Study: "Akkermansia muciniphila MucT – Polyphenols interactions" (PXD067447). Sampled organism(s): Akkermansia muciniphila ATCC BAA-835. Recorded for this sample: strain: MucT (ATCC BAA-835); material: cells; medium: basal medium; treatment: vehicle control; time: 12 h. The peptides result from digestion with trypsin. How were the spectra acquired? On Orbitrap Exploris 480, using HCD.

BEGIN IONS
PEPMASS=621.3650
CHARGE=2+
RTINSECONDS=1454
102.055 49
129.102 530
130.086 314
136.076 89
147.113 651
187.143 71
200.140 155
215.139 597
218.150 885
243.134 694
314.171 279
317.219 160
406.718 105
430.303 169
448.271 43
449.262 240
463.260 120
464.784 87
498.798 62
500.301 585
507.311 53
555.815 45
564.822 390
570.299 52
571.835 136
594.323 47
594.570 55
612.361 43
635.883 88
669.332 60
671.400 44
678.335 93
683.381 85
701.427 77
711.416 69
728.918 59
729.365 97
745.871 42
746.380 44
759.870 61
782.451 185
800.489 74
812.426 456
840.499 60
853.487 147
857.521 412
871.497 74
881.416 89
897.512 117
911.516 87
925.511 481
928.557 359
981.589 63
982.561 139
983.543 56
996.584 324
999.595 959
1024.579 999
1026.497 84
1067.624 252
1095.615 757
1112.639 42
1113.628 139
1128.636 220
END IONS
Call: LEAAGVRDIVAK
Posterior probability: 99%
Other contenders: none in contention
Modified residues: none
Elemental formula: C54H96N16O17
Calculated monoisotopic mass: 1240.7139 Da
Share of listed intensity explained: 82%
Backbone bonds with an ion: 9 of 11
Protein: Small ribosomal subunit protein uS5 (rpsE, B2UQM7)
Species: Akkermansia muciniphila
Cleavage: one end was not made by the enzyme
Peak annotations:
102.055: E immonium
129.102: y1-H2O
130.086: y1-NH3
147.113: y1
200.140: y2-H2O
215.139: a2
218.150: y2
243.134: b2
314.171: b3
317.219: y3
406.718: b8++
430.303: y4
463.260: b9++
464.784: y9++
500.301: y10++
555.815: y11-H2O++
564.822: y11++
612.361: precursor-H2O++
701.427: y6
812.426: b8
840.499: y8-NH3
857.521: y8
897.512: a9
925.511: b9
928.557: y9
981.589: y10-H2O
982.561: y10-NH3
996.584: a10
999.595: y10
1024.579: b10
1067.624: a11
1095.615: b11
1128.636: y11